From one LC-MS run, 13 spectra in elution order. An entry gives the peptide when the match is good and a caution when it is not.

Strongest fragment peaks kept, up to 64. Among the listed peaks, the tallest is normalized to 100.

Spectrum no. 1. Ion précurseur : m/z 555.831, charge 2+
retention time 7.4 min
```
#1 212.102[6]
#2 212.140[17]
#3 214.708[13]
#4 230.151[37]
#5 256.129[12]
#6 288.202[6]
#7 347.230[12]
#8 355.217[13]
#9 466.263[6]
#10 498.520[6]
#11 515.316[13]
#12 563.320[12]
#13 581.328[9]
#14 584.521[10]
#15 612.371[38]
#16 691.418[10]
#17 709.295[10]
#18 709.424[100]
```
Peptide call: ATTKPPPAK(+72.02)K
Estimated probability: 35%
Next best: none
Peaks accounted for:
347.230: y2
515.316: y4
612.371: y5
709.424: y6
355.217: y6^2
256.129: b3-18
212.140: int. TK-18
230.151: int. TK
466.263: int. PPAK(+72.02)
563.320: int. PPPAK(+72.02)

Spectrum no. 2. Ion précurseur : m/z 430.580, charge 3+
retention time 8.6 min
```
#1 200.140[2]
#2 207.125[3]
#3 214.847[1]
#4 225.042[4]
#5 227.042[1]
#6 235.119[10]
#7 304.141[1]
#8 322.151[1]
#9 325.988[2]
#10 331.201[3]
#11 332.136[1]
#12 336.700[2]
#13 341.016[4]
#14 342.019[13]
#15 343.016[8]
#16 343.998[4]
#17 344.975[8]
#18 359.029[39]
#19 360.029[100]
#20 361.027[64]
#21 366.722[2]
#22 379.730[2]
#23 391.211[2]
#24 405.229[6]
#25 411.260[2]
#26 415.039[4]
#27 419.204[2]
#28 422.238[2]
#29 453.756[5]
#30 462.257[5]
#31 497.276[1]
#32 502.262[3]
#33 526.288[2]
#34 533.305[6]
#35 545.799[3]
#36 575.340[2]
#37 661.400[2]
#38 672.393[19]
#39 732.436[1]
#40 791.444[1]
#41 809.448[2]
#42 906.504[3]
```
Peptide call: AKPSPHPIK(+72.02)DK
Estimated probability: 35%
Next best: none
Peaks accounted for:
462.257: y3
575.340: y4
672.393: y5
336.700: y5^2
809.448: y6
405.229: y6^2
906.504: y7
453.756: y7^2
497.276: y8^2
545.799: y9^2
200.140: b2
791.444: y6-18

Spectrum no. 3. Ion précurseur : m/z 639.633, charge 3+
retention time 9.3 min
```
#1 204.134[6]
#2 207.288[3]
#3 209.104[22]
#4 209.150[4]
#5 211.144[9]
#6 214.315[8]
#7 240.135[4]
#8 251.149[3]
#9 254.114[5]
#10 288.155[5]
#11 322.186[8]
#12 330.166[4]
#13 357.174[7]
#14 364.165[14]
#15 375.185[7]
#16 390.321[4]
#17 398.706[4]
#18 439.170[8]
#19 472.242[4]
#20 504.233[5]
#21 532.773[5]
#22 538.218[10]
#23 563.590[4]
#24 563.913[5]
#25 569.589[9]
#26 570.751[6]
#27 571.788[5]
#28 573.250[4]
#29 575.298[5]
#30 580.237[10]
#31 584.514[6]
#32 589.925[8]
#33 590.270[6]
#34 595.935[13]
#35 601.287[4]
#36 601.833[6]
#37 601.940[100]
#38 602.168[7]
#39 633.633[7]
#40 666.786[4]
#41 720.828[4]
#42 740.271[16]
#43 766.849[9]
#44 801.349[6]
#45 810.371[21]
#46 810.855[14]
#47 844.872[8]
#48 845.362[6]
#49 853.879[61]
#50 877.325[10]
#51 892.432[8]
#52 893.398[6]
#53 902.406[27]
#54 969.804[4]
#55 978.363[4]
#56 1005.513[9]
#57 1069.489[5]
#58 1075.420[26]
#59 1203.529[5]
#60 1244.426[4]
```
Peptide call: LPSSK(+72.02)EKPTHC(+57.02)SEC(+57.02)GK
Estimated probability: 90%
Next best: none
Monoisotopic mass: 1915.8768 Da
Share of listed intensity explained: 69%
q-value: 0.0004
Peaks accounted for:
204.134: y2
364.165: y3
580.237: y5
740.271: y6
877.325: y7
439.170: y7^2
978.363: y8
1075.420: y9
538.218: y9^2
1203.529: y10
666.786: y11^2
766.849: y12^2
810.371: y13^2
853.879: y14^2
569.589: y14^3
902.406: y15^2
601.940: y15^3
211.144: b2
801.349: y13-18^2
844.872: y14-18^2
845.362: y14-17^2
893.398: y15-18^2
633.633: precursor-18^3
288.155: int. SK(+72.02)
330.166: int. K(+72.02)E
357.174: int. SSK(+72.02)-18
375.185: int. SSK(+72.02)
472.242: int. PSSK(+72.02)
504.233: int. SSK(+72.02)E
601.287: int. PSSK(+72.02)E

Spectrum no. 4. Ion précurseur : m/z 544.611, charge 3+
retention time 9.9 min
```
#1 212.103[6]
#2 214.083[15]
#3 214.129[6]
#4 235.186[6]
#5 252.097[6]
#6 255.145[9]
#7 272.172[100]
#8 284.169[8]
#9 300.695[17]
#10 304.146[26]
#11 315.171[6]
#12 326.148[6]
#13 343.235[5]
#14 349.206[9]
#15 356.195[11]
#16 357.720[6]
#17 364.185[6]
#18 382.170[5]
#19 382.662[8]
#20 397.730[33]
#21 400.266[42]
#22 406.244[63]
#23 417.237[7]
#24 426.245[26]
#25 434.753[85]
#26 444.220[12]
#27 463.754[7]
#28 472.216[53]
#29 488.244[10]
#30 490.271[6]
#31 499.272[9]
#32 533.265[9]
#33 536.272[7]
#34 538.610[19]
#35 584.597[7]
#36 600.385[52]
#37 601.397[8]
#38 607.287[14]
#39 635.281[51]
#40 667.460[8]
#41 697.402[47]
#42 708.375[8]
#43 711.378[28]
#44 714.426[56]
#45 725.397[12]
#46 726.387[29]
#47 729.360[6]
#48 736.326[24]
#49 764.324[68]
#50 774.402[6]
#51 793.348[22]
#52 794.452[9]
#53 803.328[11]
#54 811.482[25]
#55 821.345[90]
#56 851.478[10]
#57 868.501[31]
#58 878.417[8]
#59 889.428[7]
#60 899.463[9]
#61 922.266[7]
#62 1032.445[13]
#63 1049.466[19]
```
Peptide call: GREEYEGPNK(+72.02)KPR
Estimated probability: 60%
Next best: GREEYEGPNKK(+72.02)PR [15%]
The fragments leave the site open.
Peaks accounted for (best match):
272.172: y2
400.266: y3
600.385: y4
300.695: y4^2
714.426: y5
357.720: y5^2
811.482: y6
406.244: y6^2
868.501: y7
434.753: y7^2
499.272: y8^2
214.129: b2
472.216: b4
635.281: b5
764.324: b6
382.662: b6^2
821.345: b7
1032.445: b9
729.360: b12^2
255.145: y2-17
697.402: y5-17
349.206: y5-17^2
794.452: y6-17
397.730: y6-17^2
851.478: y7-17
426.245: y7-17^2
490.271: y8-18^2
326.148: b3-17
803.328: b7-18
444.220: a4
607.287: a5
736.326: a6
793.348: a7
538.610: precursor-18^3
212.103: int. PN

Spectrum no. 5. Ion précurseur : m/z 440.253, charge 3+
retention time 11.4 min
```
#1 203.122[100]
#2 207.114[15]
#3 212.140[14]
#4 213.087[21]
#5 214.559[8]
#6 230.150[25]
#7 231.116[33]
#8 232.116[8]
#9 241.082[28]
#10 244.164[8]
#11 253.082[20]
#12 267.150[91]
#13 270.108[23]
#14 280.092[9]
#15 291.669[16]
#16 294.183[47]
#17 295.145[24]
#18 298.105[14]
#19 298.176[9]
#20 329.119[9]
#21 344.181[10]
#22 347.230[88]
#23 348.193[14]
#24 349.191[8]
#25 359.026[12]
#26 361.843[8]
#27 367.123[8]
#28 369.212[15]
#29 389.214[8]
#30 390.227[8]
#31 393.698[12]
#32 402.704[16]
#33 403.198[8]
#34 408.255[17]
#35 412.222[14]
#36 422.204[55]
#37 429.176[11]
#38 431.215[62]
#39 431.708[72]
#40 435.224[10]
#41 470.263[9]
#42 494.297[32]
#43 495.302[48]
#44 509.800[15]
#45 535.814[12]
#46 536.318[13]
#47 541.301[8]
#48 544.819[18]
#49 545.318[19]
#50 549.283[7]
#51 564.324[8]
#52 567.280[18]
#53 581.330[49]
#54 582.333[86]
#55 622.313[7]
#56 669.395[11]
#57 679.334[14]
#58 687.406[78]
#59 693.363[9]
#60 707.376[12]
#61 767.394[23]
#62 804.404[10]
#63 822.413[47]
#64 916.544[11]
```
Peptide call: MVATTKPK(+72.02)ATAK
Estimated probability: 30%
Next best: MVATTKPKATAK(+72.02) [5%]
The fragments leave the site open.
Peaks accounted for (best match):
687.406: y6
408.255: y7^2
916.544: y8
544.819: y10^2
231.116: b2
403.198: b4
669.395: y6-18
535.814: y10-18^2
203.122: a2
536.318: y10-18^2 13C
545.318: y10^2 13C

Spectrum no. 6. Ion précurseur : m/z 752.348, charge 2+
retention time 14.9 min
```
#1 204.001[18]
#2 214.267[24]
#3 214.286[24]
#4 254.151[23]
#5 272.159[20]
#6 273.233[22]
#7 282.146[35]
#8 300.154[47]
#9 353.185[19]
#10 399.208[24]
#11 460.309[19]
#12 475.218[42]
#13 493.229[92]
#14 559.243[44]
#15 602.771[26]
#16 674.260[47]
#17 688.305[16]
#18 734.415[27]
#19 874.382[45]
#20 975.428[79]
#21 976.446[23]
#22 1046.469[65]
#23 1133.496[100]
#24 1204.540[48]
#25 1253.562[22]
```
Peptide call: EGLASATK(+72.02)DC(+57.02)SHR
Estimated probability: 90%
Next best: none
Monoisotopic mass: 1502.6784 Da
Share of listed intensity explained: 63%
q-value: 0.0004
Peaks accounted for:
399.208: y3
559.243: y4
674.260: y5
874.382: y6
975.428: y7
1046.469: y8
1133.496: y9
1204.540: y10
602.771: y10^2
300.154: b3
282.146: b3-18
353.185: b4-18
272.159: a3

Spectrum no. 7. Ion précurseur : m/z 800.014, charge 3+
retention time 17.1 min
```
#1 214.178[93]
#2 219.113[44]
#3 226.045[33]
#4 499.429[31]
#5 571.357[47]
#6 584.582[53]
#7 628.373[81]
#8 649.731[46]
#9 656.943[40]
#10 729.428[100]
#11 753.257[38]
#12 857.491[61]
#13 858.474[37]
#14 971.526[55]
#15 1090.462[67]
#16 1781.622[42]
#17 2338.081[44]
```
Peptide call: FASDDEHDEHDENGATGPVK(+72.02)R
Estimated probability: 40%
Next best: none
Peaks accounted for:
571.357: y4
628.373: y5
729.428: y6
857.491: y8
971.526: y9
1090.462: y19^2
219.113: b2
649.731: b11^2

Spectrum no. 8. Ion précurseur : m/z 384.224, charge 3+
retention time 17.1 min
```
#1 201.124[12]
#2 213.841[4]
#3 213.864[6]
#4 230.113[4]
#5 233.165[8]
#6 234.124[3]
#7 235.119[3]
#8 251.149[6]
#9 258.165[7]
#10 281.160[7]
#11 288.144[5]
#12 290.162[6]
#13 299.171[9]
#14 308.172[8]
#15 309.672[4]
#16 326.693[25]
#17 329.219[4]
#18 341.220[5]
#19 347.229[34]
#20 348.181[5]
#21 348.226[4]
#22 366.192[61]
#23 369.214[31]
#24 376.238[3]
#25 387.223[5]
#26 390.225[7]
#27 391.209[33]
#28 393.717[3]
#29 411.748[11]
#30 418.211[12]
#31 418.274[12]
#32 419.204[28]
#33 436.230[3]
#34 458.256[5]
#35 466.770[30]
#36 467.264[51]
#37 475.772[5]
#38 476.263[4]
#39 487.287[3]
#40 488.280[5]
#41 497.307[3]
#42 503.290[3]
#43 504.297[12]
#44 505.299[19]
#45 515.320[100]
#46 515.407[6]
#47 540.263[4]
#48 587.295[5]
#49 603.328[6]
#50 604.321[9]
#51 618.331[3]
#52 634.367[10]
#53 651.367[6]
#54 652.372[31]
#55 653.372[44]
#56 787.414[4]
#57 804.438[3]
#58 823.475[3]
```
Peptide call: SIQGIHPAK(+72.02)K
Estimated probability: 85%
Next best: SIQGIHPAKK(+72.02) [5%]
The fragments leave the site open.
Monoisotopic mass: 1149.6506 Da
Share of listed intensity explained: 49%
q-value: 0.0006
Peaks accounted for (best match):
347.229: y2
418.274: y3
515.320: y4
258.165: y4^2
652.372: y5
326.693: y5^2
411.748: y7^2
475.772: y8^2
201.124: b2
804.438: b8
329.219: y2-18
497.307: y4-18
467.264: y8-17^2
618.331: b6-18
309.672: b6-18^2
787.414: b8-17
393.717: b8-18^2
235.119: int. HP
251.149: int. IH
299.171: int. IQG
308.172: int. GIH
369.214: int. PAK(+72.02)
436.230: int. QGIH

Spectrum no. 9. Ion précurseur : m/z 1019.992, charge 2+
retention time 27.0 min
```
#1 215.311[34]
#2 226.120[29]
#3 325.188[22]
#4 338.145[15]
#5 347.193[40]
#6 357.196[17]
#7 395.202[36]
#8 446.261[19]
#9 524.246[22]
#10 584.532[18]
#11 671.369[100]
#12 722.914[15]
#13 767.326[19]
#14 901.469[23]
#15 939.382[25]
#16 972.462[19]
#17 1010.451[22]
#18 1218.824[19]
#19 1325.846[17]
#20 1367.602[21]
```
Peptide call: K(+72.02)GHEENGDVVTEPQVAEK with an M+1 precursor
Estimated probability: 40%
Next best: none
Peaks accounted for:
347.193: y3
446.261: y4
671.369: y6
901.469: y8
395.202: b3
524.246: b4
767.326: b6
939.382: b8
1367.602: b12
226.120: int. PQ
325.188: int. PQV

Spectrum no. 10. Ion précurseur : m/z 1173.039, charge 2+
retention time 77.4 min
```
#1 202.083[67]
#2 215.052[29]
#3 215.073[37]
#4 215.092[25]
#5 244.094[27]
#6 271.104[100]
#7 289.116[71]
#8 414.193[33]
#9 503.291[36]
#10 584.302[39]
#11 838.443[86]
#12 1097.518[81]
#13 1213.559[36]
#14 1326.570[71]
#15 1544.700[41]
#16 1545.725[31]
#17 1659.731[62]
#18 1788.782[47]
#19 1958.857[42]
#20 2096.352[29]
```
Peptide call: SNSVGIQDAFNDGSDSTFQK(+72.02)R
Estimated probability: 40%
Next best: none
Peaks accounted for:
503.291: y3
838.443: y6
1097.518: y9
1326.570: y11
1544.700: y13
1659.731: y14
202.083: b2
289.116: b3
271.104: b3-18
244.094: int. QD

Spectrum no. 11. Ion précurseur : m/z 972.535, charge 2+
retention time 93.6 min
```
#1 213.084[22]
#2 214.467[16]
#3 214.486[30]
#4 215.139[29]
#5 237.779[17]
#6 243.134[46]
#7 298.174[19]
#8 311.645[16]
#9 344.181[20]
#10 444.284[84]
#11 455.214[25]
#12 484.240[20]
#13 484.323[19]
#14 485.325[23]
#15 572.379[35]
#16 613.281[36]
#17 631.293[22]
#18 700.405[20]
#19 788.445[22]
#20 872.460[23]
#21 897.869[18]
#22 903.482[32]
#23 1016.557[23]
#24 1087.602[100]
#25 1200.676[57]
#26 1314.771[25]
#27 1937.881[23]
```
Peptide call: ETLESALIALDSEKPK(+72.02)K
Estimated probability: 85%
Next best: none
Monoisotopic mass: 1943.0463 Da
Share of listed intensity explained: 70%
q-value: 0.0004
Peaks accounted for:
444.284: y3
572.379: y4
788.445: y6
903.482: y7
1016.557: y8
1087.602: y9
1200.676: y10
344.181: b3
631.293: b6
213.084: b2-18
455.214: b4-18
613.281: b6-18
215.139: int. TL
243.134: int. LE
298.174: int. PK(+72.02)

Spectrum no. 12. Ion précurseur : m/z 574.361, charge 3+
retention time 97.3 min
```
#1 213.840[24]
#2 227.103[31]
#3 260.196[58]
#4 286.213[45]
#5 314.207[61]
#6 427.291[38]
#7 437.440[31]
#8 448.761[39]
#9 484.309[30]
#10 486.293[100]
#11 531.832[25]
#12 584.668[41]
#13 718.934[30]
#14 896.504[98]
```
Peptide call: GLIK(+72.02)IVKPAEIPELK with an M+1 precursor
Estimated probability: 35%
Next best: none
Peaks accounted for:
260.196: y2
486.293: y4
896.504: y8
448.761: y8^2
718.934: y12^2
484.309: b4
227.103: int. PE
286.213: int. IK(+72.02)-28
314.207: int. IK(+72.02)
427.291: int. LIK(+72.02)

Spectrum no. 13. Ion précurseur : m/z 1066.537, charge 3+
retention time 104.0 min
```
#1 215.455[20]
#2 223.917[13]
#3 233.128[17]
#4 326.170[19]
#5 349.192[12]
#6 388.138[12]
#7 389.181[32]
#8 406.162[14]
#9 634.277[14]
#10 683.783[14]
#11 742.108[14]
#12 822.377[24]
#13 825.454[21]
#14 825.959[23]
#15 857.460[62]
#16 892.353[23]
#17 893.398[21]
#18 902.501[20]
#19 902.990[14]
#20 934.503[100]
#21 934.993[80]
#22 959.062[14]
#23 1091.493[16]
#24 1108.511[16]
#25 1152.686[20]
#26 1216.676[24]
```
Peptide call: FEEVEEEPEVIPGPPSESPGM(+15.99)LTKLQIK(+72.02)
Estimated probability: 20%
Next best: FEEVEEEPEVIPGPPSESPGM(+15.99)LTK(+72.02)LQIK [15%]
The fragments leave the site open.
Peaks accounted for (best match):
1216.676: y10
857.460: y15^2
934.503: y17^2
406.162: b3
634.277: b5
892.353: b7
902.501: y17-64^2
326.170: int. PEV
388.138: int. EEE

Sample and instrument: The analysed material came from Homo sapiens. Conditions of this sample: strain: HepG2; material: cells; health: hepatoblastoma; genotype: SIRT1 knockout; extract: lysine lactylation peptide enrichment (pan anti-Kla). Digestion protease: trypsin. Measured on Q Exactive HF (HCD).